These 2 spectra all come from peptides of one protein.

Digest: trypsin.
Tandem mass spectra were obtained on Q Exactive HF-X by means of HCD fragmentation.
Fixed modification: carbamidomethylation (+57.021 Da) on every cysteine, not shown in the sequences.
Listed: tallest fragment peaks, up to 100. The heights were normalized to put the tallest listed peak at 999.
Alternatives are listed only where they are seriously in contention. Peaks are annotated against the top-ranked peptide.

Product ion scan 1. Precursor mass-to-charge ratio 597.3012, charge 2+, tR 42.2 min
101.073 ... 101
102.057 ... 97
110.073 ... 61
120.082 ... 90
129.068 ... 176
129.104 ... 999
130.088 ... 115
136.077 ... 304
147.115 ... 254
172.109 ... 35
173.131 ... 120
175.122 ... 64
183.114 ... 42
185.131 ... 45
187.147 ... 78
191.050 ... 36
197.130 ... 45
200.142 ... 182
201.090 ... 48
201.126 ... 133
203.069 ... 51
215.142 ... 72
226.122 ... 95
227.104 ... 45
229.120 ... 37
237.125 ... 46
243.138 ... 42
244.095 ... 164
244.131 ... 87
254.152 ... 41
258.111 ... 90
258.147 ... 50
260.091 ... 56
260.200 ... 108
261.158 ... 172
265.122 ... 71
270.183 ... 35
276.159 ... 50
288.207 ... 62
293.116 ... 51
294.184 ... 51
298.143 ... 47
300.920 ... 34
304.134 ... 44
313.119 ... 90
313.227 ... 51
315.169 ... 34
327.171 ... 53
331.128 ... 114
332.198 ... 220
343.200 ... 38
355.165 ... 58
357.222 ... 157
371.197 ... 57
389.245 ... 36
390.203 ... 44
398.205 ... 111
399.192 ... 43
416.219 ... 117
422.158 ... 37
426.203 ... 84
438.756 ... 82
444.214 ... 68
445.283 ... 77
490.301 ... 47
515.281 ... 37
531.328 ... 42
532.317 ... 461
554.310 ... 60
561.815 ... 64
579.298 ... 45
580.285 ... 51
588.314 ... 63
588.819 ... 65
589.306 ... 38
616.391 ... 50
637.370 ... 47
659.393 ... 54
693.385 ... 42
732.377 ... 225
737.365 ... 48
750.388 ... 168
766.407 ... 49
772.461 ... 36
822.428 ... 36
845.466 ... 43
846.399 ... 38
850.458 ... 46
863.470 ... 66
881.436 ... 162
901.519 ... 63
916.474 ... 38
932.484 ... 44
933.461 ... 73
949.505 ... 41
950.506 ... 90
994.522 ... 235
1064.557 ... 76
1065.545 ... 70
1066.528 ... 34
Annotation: 147.12 is y1, 261.16 is y2, 332.20 is y3, 445.28 is y4, 532.32 is y5, 750.39 is y6, 863.47 is y7, 950.51 is y8, 1065.55 is y9, 129.07 is b2, 244.10 is b3, 331.13 is b4, 444.21 is b5, 129.10 is y1-H2O, 130.09 is y1-NH3, 244.13 is y2-NH3, 315.17 is y3-NH3, 258.15 is y5-NH3 2+, 732.38 is y6-H2O, 845.47 is y7-H2O, 932.48 is y8-H2O, 313.12 is b4-H2O, 426.20 is b5-H2O, 101.07 is a2, 416.22 is a5, 260.09 is int(GDS)
First choice: AGDSLW[Dioxidation]SIANK
Confidence: 90%

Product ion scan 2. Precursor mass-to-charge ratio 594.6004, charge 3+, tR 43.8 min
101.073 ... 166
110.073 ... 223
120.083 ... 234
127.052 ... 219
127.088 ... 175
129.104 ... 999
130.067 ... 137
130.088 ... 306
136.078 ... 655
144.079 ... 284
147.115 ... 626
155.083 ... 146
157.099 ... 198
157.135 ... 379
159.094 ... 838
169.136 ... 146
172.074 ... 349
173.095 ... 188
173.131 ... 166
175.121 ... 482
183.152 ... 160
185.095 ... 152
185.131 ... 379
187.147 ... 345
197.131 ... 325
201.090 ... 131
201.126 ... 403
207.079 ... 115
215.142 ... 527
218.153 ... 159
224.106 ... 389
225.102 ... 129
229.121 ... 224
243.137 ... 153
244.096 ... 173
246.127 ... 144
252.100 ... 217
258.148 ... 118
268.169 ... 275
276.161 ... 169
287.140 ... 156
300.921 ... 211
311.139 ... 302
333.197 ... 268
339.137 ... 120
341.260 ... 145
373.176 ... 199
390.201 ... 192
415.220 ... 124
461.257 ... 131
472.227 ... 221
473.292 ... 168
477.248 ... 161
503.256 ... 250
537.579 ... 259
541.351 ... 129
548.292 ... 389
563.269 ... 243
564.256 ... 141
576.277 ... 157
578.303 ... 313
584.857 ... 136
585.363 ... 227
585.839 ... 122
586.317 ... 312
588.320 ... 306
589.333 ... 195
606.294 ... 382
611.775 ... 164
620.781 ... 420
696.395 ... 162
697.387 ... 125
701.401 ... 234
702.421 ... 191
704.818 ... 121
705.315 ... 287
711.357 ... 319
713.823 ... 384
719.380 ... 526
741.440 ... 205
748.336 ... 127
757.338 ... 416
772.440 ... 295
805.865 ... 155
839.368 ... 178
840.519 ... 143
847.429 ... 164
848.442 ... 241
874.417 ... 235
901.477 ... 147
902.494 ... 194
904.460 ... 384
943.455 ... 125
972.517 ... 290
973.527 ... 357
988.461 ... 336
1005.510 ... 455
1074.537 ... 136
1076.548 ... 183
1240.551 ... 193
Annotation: 147.12 is y1, 333.20 is y2, 461.26 is y4, 548.29 is y5, 711.36 is y6, 874.42 is y7, 988.46 is y8, 563.27 is y9 2+, 1240.55 is y10, 620.78 is y10 2+, 713.82 is y11 2+, 757.34 is y12 2+, 805.87 is y13 2+, 537.58 is y13 3+, 172.07 is b2, 129.10 is y1-H2O, 130.09 is y1-NH3, 611.78 is y10-H2O 2+, 704.82 is y11-H2O 2+, 705.32 is y11-NH3 2+, 748.34 is y12-H2O 2+, 252.10 is b3-NH3, 339.14 is b4-NH3, 144.08 is a2, 110.07 is H immonium, 136.08 is Y immonium, 159.09 is W immonium
First choice: NGPSWN[Deamidated]HNYYSGAWK
Confidence: 98%

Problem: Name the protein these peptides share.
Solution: Peptidoglycan hydrolase (RAK27_15350, A0AAW9KA68, Carnobacterium maltaromaticum).

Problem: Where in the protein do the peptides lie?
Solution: NGPSWNHNYYSGAWK (265-279), AGDSLWSIANK (424-434).

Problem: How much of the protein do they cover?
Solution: In residues: 26 of 809, or 3%.